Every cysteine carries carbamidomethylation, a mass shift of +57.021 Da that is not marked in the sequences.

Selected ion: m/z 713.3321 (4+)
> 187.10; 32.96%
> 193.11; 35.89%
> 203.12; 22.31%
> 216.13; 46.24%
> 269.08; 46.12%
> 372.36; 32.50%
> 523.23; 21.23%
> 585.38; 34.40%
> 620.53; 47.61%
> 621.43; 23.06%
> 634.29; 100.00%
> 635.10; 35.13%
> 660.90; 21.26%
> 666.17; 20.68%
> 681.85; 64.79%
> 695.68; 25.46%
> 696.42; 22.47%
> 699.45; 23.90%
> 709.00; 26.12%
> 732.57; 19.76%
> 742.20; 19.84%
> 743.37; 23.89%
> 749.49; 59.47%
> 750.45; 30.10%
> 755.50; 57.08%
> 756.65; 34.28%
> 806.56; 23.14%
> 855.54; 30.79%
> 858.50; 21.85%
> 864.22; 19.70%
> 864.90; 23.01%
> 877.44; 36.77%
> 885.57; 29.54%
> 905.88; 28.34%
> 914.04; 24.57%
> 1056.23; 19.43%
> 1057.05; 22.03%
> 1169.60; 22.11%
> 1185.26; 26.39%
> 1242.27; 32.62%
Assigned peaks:
m/z 269.08: b2
m/z 585.38: y14³⁺
m/z 620.53: y5
m/z 621.43: y5 13C
m/z 666.17: y16³⁺
m/z 709.00: prec-H2O⁴⁺
m/z 732.57: y6-NH3
m/z 749.49: y6
m/z 750.45: y6 13C
m/z 755.50: y12²⁺
m/z 855.54: b7 or b14-H2O²⁺
m/z 864.22: b14²⁺
m/z 877.44: y7 or y14²⁺
m/z 914.04: b15²⁺
m/z 1056.23: y17²⁺
m/z 1185.26: y19²⁺
m/z 1242.27: y20²⁺
Rank 1: HMVNEEDENQDRETVFKEYRPGK (prob. 0.99)
Elemental formula: C120H184N36O43S; Precursor mass error: -1.6 ppm; Share of listed intensity explained: 43%; Bond coverage: 11 of 22; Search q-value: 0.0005; Precursor neutral mass: 2849.299 Da

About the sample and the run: The biological material was derived from Mus musculus. Digestion: trypsin. Fragment masses are of low resolution, good to about 0.5 m/z.